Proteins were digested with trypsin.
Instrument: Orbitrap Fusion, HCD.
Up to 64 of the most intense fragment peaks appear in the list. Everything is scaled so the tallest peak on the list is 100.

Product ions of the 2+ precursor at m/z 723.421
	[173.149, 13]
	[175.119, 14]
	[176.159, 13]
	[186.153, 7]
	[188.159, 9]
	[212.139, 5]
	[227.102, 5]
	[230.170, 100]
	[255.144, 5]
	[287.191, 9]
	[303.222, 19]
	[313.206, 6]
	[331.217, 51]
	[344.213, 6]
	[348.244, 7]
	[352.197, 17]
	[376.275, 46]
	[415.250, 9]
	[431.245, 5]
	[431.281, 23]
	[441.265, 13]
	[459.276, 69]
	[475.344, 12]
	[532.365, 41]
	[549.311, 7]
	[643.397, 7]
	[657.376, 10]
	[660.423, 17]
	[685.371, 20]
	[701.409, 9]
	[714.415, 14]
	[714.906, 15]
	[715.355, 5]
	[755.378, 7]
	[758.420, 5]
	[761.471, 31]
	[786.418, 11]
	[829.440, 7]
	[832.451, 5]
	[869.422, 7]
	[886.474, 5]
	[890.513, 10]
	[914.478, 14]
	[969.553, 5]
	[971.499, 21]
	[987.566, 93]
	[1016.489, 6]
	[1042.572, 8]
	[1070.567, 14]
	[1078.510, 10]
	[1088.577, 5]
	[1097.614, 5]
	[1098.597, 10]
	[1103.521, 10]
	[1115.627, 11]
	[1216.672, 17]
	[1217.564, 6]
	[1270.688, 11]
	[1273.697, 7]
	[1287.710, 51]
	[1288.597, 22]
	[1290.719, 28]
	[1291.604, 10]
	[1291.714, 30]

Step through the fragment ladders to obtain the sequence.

Precursor m/z 723.421 at 2+ works out to 1444.827 Da neutral mass.

y ions, from the C-terminus, starting at water plus a proton (19.018):
y1 376.275: +357.257 = K(+229.16)
y2 475.344: +99.069 = V
y3 532.365: +57.021 = G
y4 660.423: +128.058 = Q
y5 761.471: +101.048 = T
y6 890.513: +129.042 = E
y7 987.566: +97.053 = P
y8 1115.627: +128.061 = Q
Final y -> MH+: 330.21 = T with the terminal +229.16

We read the b series from the N-terminus, starting from a proton (1.007):
b1 331.217: +330.210 = T with the terminal +229.16
b2 459.276: +128.059 = Q
b4 685.371: +226.095 = a gap that fits E + P (order open)
b5 786.418: +101.047 = T
b6 914.478: +128.060 = Q
b7 971.499: +57.021 = G
b8 1070.567: +99.068 = V
Last b ion to MH+ minus water: 357.26 = K(+229.16)

matched_peptide = (tmt)-TQPETQGVK(tmt); calculated_mass = 1444.829 Da.

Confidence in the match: 99%
Peaks accounted for:
376.275	y1
475.344	y2
532.365	y3
660.423	y4
761.471	y5
890.513	y6
987.566	y7
1115.627	y8
331.217	b1
459.276	b2
685.371	b4
786.418	b5
914.478	b6
971.499	b7
1070.567	b8
643.397	y4-NH3
969.553	y7-H2O
1097.614	y8-H2O
1098.597	y8-NH3
549.311	y8-H2O++
441.265	b2-H2O
303.222	a1
431.281	a2
657.376	a4
758.420	a5
1042.572	a8
714.415	parent-H2O++
714.906	parent-NH3++
227.102	internal PE
230.170	intact tag